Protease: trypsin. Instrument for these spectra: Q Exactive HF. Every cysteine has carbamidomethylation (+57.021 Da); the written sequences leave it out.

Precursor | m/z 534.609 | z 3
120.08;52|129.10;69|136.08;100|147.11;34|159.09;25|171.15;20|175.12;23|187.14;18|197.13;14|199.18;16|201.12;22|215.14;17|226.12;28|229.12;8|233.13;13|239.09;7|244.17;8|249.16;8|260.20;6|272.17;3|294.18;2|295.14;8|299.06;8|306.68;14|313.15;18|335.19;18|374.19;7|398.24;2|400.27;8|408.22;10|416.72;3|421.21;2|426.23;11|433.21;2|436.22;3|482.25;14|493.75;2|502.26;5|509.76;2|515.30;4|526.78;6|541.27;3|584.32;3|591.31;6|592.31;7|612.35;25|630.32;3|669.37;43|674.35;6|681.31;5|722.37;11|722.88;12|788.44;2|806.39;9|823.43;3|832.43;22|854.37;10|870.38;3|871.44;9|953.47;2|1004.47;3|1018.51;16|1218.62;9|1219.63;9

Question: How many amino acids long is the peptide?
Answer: 14 residues long.

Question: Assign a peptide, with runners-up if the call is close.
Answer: SAPQSIWYGPDRPK
Chance of being right: 99%

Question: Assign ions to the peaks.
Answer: y1-H2O at 129.10; Y immonium at 136.08; y1 at 147.11; W immonium at 159.09; y2 at 244.17; internal PQS-H2O at 295.14; y5 2+ at 306.68; internal PQS at 313.15; y6 2+ at 335.19; y3 at 400.27; y7 2+ at 416.72; internal PQSI at 426.23; y8 2+ at 509.76; y4 at 515.30; y5 at 612.35; y6 at 669.37; y12 2+ at 722.37; y12 2+ iso1 at 722.88; y7 at 832.43; y8 at 1018.51; y10 at 1218.62; y10 iso1 at 1219.63

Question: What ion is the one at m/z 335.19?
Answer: m/z 335.19 is labelled y6 2+, which refers to the last 6 residues (GPDRPK), charge 2+.